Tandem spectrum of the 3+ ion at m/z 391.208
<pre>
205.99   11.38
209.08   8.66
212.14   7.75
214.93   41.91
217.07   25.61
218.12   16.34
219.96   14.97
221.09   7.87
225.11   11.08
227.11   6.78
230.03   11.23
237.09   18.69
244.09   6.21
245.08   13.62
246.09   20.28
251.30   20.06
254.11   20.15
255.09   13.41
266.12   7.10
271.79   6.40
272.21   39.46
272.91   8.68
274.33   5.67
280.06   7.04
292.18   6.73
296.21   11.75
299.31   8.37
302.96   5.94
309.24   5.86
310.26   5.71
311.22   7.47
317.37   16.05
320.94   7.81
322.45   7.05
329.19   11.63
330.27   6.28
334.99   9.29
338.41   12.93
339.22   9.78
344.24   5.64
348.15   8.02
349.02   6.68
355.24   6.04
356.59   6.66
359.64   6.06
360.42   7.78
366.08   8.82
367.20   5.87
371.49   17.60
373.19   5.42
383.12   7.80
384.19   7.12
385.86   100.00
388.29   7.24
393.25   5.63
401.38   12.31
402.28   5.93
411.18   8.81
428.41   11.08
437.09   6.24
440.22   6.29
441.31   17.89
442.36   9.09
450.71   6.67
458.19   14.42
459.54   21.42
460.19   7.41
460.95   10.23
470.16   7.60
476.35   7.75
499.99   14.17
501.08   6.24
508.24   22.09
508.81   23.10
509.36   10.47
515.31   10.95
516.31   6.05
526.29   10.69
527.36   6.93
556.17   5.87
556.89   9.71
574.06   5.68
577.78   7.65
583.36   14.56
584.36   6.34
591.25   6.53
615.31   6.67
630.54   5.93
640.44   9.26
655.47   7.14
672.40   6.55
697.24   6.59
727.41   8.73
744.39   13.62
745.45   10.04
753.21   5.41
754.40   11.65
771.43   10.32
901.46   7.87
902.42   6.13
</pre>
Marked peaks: 214.93: y3^2 | 254.11: b2 or y2-18 | 272.21: y2 | 329.19: y6^2 | 401.38: b3 | 428.41: y3 | 441.31: b4-17 | 458.19: b4 | 508.24: y10^2 | 515.31: b5 | 526.29: y4-17 | 744.39: b8 | 771.43: y8
Candidate: RPFGGGGDRPR (confidence 0.99)
Calculated monoisotopic mass: 1170.6006 Da
Intensity explained: 21%
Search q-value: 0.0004
Source protein: Small ribosomal subunit protein eS10y (RPS10B, Q9FFS8)
Residues: 101-111
Protein's organism: Arabidopsis thaliana
Residues whose order the peaks leave open: P2-F3, G6-D8, P10-R11

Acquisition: Species of origin: Arabidopsis thaliana. The sample: genotype: DCS6 overexpression (YFP tag); treatment: immunoprecipitation bait DCS6 (YFP tag). Peptides were generated by digestion with trypsin. Recorded with HCD fragmentation (instrument: Orbitrap Fusion). Fragment m/z values are accurate only to about 0.5.